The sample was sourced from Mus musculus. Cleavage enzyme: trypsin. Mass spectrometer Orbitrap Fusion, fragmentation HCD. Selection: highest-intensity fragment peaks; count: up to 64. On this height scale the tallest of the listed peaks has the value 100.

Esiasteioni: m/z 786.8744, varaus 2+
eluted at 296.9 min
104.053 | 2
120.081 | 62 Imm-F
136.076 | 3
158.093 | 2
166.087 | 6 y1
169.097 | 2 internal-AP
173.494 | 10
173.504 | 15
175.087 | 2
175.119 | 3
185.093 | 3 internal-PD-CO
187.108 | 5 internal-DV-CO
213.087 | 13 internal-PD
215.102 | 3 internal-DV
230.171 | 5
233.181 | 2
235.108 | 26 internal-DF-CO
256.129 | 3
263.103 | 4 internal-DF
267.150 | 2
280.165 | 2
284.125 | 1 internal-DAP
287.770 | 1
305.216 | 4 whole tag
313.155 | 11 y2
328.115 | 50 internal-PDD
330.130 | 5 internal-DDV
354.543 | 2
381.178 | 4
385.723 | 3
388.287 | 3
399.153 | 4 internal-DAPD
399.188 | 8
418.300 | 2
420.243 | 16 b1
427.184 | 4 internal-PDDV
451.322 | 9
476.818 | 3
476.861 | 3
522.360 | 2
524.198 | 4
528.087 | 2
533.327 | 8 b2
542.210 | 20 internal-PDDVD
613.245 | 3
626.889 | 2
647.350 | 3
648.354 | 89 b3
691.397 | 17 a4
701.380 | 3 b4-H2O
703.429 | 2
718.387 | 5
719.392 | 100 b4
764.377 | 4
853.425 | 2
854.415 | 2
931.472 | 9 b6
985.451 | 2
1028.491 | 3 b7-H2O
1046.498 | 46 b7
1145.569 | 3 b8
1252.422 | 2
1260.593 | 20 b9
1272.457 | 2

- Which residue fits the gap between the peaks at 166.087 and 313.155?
  The gap amounts to 147.068; the matching residue is phenylalanine (F) at residue mass 147.068.

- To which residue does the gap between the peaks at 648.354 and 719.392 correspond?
  Gap: 71.038 | Match: alanine (A) | Residue mass: 71.037

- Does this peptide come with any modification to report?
  Reportable modification: yes; a TMTpro tag on the N-terminus.

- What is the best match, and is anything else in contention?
  (tmtpro)-DLDAPDDVDFF
Confidence: 0.99

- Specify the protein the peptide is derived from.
  Serrate RNA effector molecule homolog (Srrt, Q99MR6), residues 865 to 875.

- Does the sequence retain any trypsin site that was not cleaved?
  No site was missed.